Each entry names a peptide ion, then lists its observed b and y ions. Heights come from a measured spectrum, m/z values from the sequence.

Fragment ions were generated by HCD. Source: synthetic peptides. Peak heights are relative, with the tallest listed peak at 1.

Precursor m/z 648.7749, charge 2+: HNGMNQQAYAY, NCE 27
182.081 ; intensité 0.414 "y1" / 252.109 ; intensité 0.018 "b2" / 253.118 ; intensité 0.444 "y2" / 341.640 ; intensité 0.091 "b6(2+)" /
405.669 ; intensité 0.368 "b7(2+)" / 416.182 ; intensité 0.099 "y3" / 440.171 ; intensité 0.048 "b4" / 441.188 ; intensité 0.726 "b8(2+)" /
487.219 ; intensité 0.026 "y4" / 522.719 ; intensité 0.160 "b9(2+)" / 554.214 ; intensité 0.065 "b5" / 558.238 ; intensité 0.094 "b10(2+)" /
615.277 ; intensité 0.014 "y5" / 682.273 ; intensité 0.128 "b6" / 810.331 ; intensité 0.234 "b7" / 881.368 ; intensité 1.000 "b8" /
1044.432 ; intensité 0.603 "b9" / 1045.441 ; intensité 0.200 "y9" / 1115.469 ; intensité 0.252 "b10"

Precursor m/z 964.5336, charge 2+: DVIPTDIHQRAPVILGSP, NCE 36
116.071 ; intensité 0.513 "y1" / 203.103 ; intensité 0.310 "y2" / 215.103 ; intensité 1.000 "b2" / 328.187 ; intensité 0.141 "b3" /
623.831 ; intensité 0.118 "b11(2+)" / 672.357 ; intensité 0.078 "b12(2+)" / 721.891 ; intensité 0.249 "b13(2+)" / 778.433 ; intensité 0.065 "b14(2+)" /
891.457 ; intensité 0.102 "b8" / 909.552 ; intensité 0.145 "y9" / 1037.610 ; intensité 0.137 "y10" / 1174.669 ; intensité 0.236 "y11" /
1287.753 ; intensité 0.149 "y12" / 1503.828 ; intensité 0.056 "y14" / 1600.881 ; intensité 0.114 "y15"

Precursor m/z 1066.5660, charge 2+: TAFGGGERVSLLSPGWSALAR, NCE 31
173.092 ; intensité 0.086 "b2" / 175.119 ; intensité 0.567 "y1" / 246.156 ; intensité 0.078 "y2" / 359.240 ; intensité 0.055 "y3" /
517.309 ; intensité 0.091 "y5" / 756.936 ; intensité 0.377 "y14(2+)" / 776.369 ; intensité 0.143 "b8" / 808.415 ; intensité 0.043 "b16(2+)" /
849.968 ; intensité 0.042 "y16(2+)" / 857.463 ; intensité 0.417 "y8" / 906.989 ; intensité 0.081 "y18(2+)" / 944.495 ; intensité 0.358 "y9" /
962.469 ; intensité 0.081 "b10" / 980.524 ; intensité 0.088 "y19(2+)" / 1057.579 ; intensité 1.000 "y10" / 1075.553 ; intensité 0.072 "b11" /
1170.663 ; intensité 0.113 "y11" / 1188.637 ; intensité 0.218 "b12" / 1257.695 ; intensité 0.396 "y12" / 1275.669 ; intensité 0.319 "b13" /
1356.763 ; intensité 0.186 "y13" / 1429.743 ; intensité 0.068 "b15" / 1615.823 ; intensité 0.070 "b16" / 1958.013 ; intensité 0.085 "b20"

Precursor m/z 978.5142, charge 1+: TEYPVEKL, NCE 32
231.098 ; intensité 0.385 "b2" / 260.197 ; intensité 0.273 "y2" / 389.239 ; intensité 0.292 "y3" / 394.161 ; intensité 0.283 "b3" /
488.308 ; intensité 0.043 "y4" / 491.214 ; intensité 0.207 "b4" / 585.361 ; intensité 1.000 "y5" / 590.282 ; intensité 0.099 "b5" /
719.325 ; intensité 0.132 "b6" / 748.424 ; intensité 0.359 "y6"

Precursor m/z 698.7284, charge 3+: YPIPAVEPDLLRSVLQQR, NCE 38
175.119 ; intensité 0.078 "y1" / 261.123 ; intensité 0.316 "b2" / 303.178 ; intensité 0.005 "y2" / 374.207 ; intensité 0.035 "b3" /
431.236 ; intensité 0.009 "y3" / 471.260 ; intensité 0.015 "b4" / 544.320 ; intensité 0.009 "y4" / 556.849 ; intensité 0.194 "y9(2+)" /
614.362 ; intensité 0.009 "y10(2+)" / 641.366 ; intensité 0.006 "b6" / 643.389 ; intensité 0.009 "y5" / 662.888 ; intensité 0.292 "y11(2+)" /
727.410 ; intensité 0.047 "y12(2+)" / 730.421 ; intensité 0.036 "y6" / 776.944 ; intensité 0.127 "y13(2+)" / 812.462 ; intensité 0.158 "y14(2+)" /
860.989 ; intensité 1.000 "y15(2+)" / 917.531 ; intensité 0.104 "y16(2+)" / 966.057 ; intensité 0.022 "y17(2+)" / 1112.690 ; intensité 0.008 "y9"

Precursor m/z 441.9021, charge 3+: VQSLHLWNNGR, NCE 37
175.119 ; intensité 0.123 "y1" / 228.134 ; intensité 0.073 "b2" / 232.140 ; intensité 0.060 "y2" / 315.166 ; intensité 0.015 "b3" /
346.183 ; intensité 0.099 "y3" / 448.728 ; intensité 0.202 "y7(2+)" / 460.226 ; intensité 0.337 "y4" / 505.270 ; intensité 0.015 "y8(2+)" /
548.786 ; intensité 0.011 "y9(2+)" / 565.309 ; intensité 0.015 "b5" / 646.306 ; intensité 1.000 "y5" / 759.390 ; intensité 0.745 "y6" /
896.449 ; intensité 0.193 "y7" / 1009.533 ; intensité 0.038 "y8" / 1096.565 ; intensité 0.010 "y9"

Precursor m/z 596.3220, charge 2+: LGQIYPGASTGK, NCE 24
147.113 ; intensité 0.047 "y1" / 171.113 ; intensité 0.090 "b2" / 204.134 ; intensité 0.039 "y2" / 299.171 ; intensité 0.675 "b3" /
305.182 ; intensité 0.024 "y3" / 309.166 ; intensité 0.047 "y7(2+)" / 390.698 ; intensité 0.019 "y8(2+)" / 392.214 ; intensité 0.050 "y4" /
412.255 ; intensité 0.238 "b4" / 463.251 ; intensité 0.028 "y5" / 511.269 ; intensité 0.187 "y10(2+)" / 520.273 ; intensité 0.059 "y6" /
539.780 ; intensité 0.044 "y11(2+)" / 575.319 ; intensité 0.259 "b5" / 617.325 ; intensité 1.000 "y7" / 780.389 ; intensité 0.714 "y8" /
893.473 ; intensité 0.302 "y9" / 1078.553 ; intensité 0.060 "y11"

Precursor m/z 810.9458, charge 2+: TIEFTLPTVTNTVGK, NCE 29
147.113 ; intensité 0.016 "y1" / 204.134 ; intensité 0.035 "y2" / 215.139 ; intensité 0.163 "b2" / 303.203 ; intensité 0.013 "y3" /
344.182 ; intensité 0.134 "b3" / 404.250 ; intensité 0.015 "y4" / 458.759 ; intensité 0.025 "y9(2+)" / 491.250 ; intensité 0.057 "b4" /
515.301 ; intensité 0.011 "y10(2+)" / 518.293 ; intensité 0.023 "y5" / 592.298 ; intensité 0.055 "b5" / 619.341 ; intensité 0.064 "y6" /
705.382 ; intensité 0.029 "b6" / 718.409 ; intensité 0.022 "y7" / 802.435 ; intensité 0.025 "b7" / 819.457 ; intensité 0.033 "y8" /
916.510 ; intensité 1.000 "y9" / 1029.594 ; intensité 0.154 "y10" / 1130.642 ; intensité 0.155 "y11" / 1277.710 ; intensité 0.095 "y12" /
1406.753 ; intensité 0.068 "y13"

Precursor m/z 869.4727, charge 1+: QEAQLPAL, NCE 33
258.108 ; intensité 0.405 "b2" / 300.192 ; intensité 0.766 "y3" / 329.146 ; intensité 1.000 "b3" / 413.276 ; intensité 0.229 "y4" /
457.204 ; intensité 0.884 "b4" / 570.288 ; intensité 0.464 "b5" / 738.378 ; intensité 0.174 "b7"

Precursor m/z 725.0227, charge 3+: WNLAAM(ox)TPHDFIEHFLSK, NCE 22
234.145 ; intensité 0.008 "y2" / 301.130 ; intensité 0.452 "b2" / 414.214 ; intensité 0.176 "b3" / 485.251 ; intensité 0.061 "b4" /
556.288 ; intensité 0.010 "b5" / 631.356 ; intensité 0.016 "y5" / 685.349 ; intensité 0.035 "y11(2+)" / 707.335 ; intensité 0.010 "b12(2+)" /
735.872 ; intensité 0.050 "y12(2+)" / 804.371 ; intensité 0.011 "b7" / 809.390 ; intensité 0.137 "y13(2+)" / 844.909 ; intensité 0.511 "y14(2+)" /
880.427 ; intensité 0.857 "y15(2+)" / 936.969 ; intensité 1.000 "y16(2+)" / 993.991 ; intensité 0.239 "y17(2+)"

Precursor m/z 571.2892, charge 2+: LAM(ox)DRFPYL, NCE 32
132.102 ; intensité 0.257 "y1" / 185.128 ; intensité 0.294 "b2" / 295.165 ; intensité 0.101 "y2" / 302.150 ; intensité 0.041 "b5(2+)" /
375.684 ; intensité 0.334 "b6(2+)" / 392.218 ; intensité 0.339 "y3" / 424.210 ; intensité 0.255 "b7(2+)" / 479.229 ; intensité 0.018 "y7(2+)" /
505.742 ; intensité 0.051 "b8(2+)" / 514.747 ; intensité 0.026 "y8(2+)" / 539.286 ; intensité 0.194 "y4" / 603.292 ; intensité 0.289 "b5" /
695.388 ; intensité 0.146 "y5" / 750.360 ; intensité 1.000 "b6" / 810.414 ; intensité 0.452 "y6" / 957.450 ; intensité 0.644 "y7" /
1010.476 ; intensité 0.279 "b8" / 1028.487 ; intensité 0.483 "y8"

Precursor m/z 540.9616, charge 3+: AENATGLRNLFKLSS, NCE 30
106.050 ; intensité 0.020 "y1" / 193.082 ; intensité 0.079 "y2" / 201.087 ; intensité 0.668 "b2" / 306.166 ; intensité 0.054 "y3" /
315.130 ; intensité 0.171 "b3" / 386.167 ; intensité 0.055 "b4" / 434.261 ; intensité 0.116 "y4" / 482.782 ; intensité 0.028 "y8(2+)" /
487.215 ; intensité 0.008 "b5" / 539.324 ; intensité 0.030 "y9(2+)" / 567.835 ; intensité 0.295 "y10(2+)" / 581.329 ; intensité 0.068 "y5" /
618.359 ; intensité 0.471 "y11(2+)" / 653.878 ; intensité 0.326 "y12(2+)" / 710.899 ; intensité 1.000 "y13(2+)" / 714.902 ; intensité 0.017 "b13(2+)" /
758.418 ; intensité 0.023 "b14(2+)" / 775.420 ; intensité 0.120 "y14(2+)" / 927.464 ; intensité 0.006 "b9" / 964.557 ; intensité 0.008 "y8" /
1134.663 ; intensité 0.019 "y10" / 1235.711 ; intensité 0.013 "y11"

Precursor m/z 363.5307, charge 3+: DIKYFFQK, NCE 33
147.113 ; intensité 1.000 "y1" / 211.624 ; intensité 0.099 "y3(2+)" / 229.118 ; intensité 0.143 "b2" / 275.171 ; intensité 0.554 "y2" /
285.158 ; intensité 0.057 "y4(2+)" / 357.213 ; intensité 0.098 "b3" / 422.240 ; intensité 0.907 "y3" / 430.737 ; intensité 0.085 "y6(2+)" /
520.277 ; intensité 0.444 "b4" / 569.308 ; intensité 0.371 "y4" / 667.345 ; intensité 0.063 "b5" / 732.372 ; intensité 0.362 "y5"